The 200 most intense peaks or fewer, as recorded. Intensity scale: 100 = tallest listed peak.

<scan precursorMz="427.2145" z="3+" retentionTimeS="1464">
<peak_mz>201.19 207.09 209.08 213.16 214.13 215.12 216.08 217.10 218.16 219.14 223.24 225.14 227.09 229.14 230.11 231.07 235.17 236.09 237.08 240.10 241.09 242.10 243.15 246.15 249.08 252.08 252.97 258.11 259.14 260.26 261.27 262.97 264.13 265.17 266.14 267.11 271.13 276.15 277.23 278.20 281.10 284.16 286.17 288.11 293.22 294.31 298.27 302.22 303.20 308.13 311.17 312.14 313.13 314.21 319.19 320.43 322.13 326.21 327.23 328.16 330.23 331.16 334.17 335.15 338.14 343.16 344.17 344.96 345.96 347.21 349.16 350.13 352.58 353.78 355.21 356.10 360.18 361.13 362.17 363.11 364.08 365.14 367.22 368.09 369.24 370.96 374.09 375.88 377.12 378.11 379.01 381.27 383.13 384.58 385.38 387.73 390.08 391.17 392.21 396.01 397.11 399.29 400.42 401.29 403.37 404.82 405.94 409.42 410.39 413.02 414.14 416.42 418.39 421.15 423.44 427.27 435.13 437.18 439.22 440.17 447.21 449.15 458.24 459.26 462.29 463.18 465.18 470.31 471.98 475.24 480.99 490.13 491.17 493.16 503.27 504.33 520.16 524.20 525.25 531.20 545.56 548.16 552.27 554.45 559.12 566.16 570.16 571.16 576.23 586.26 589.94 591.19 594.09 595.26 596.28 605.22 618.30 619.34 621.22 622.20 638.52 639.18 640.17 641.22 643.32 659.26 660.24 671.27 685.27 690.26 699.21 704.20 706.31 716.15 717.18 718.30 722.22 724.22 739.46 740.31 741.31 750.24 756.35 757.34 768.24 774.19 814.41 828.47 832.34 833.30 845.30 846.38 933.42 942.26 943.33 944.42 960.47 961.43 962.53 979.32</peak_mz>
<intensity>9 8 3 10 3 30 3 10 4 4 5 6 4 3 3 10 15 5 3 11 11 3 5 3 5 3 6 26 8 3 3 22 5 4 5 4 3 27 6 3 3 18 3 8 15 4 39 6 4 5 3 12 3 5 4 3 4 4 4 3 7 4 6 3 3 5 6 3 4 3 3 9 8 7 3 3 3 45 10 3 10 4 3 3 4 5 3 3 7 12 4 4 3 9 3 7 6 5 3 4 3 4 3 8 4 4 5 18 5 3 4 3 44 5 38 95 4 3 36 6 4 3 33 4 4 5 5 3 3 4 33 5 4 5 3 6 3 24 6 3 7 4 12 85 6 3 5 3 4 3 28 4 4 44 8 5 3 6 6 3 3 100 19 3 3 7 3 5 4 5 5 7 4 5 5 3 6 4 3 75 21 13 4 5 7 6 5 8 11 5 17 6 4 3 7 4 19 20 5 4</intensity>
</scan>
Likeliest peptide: TAFDADRLNEK, 0.50 or TAFDADRINEK, 0.50
Neutral mass: 1278.622 Da
Interpreted peaks for the leading candidate: 258.11 (y2-H2O), 276.15 (y2), 423.44 (y7++), 480.99 (y8++), 554.45 (y9++), 589.94 (y10++), 621.22 (b6), 845.30 (y7), 846.38 (y7 iso1), 960.47 (y8)

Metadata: Sample origin: Bacillus subtilis subsp. subtilis NCIB 3610 = ATCC 6051 = DSM 10. Experimental condition: strain: NCIB 3610; material: pellicle biofilm cells; time: 32 h. The peptides result from digestion with trypsin. Fragment ions were generated by HCD. Expect fragment mass errors of up to 0.5 m/z.